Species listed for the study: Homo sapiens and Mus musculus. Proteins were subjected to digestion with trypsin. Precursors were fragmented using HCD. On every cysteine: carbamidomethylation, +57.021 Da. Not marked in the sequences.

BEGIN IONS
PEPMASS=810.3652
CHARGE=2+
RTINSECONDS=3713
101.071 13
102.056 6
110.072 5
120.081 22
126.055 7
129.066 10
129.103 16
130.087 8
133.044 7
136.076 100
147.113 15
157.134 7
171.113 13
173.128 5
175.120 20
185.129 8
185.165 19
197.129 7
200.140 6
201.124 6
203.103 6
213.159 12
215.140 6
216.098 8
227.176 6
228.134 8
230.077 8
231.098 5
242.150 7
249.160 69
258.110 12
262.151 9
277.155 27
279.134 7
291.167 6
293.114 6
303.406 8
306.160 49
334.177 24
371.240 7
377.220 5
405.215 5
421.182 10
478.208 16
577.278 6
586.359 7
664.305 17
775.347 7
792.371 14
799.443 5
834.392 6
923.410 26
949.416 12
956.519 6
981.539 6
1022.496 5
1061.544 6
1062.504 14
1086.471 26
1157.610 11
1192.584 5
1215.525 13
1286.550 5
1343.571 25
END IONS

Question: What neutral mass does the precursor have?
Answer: 1618.716 Da. Working: subtract the proton mass 1.00728 from the m/z, then multiply by 2.

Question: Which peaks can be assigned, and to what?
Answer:
- 175.120: y1 +R
- 306.160: y2 +M
- 421.182: y3 +N[+0.9840]
- 478.208: y4 +G
- 577.278: y5 +V
- 664.305: y6 +S
- 792.371: y7 +Q
- 923.410: y8 +M
- 1086.471: y9 +Y
- 1215.525: y10 +E
- 1286.550: y11 +A
- 1343.571: y12 +G
- 277.155: b2 +YL
- 334.177: b3 +G
- 405.215: b4 +A
- 775.347: y7-NH3
- 249.160: a2
- 377.220: a4
- 129.066: int. GA
- 171.113: int. LG
- 216.098: int. QS
- 242.150: int. LGA
- 258.110: int. GAE
- 293.114: int. EY
- 101.071: Q immonium
- 102.056: E immonium
- 136.076: Y immonium

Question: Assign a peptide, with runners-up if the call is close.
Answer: {"YLGAEYMQSVGN[+0.9840]MR": 0.99}

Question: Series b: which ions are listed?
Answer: b2, b3 and b4.

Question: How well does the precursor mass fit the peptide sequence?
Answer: Theoretical m/z 810.3633; mass error +2.4 ppm.

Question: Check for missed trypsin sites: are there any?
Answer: Missed cleavages: none.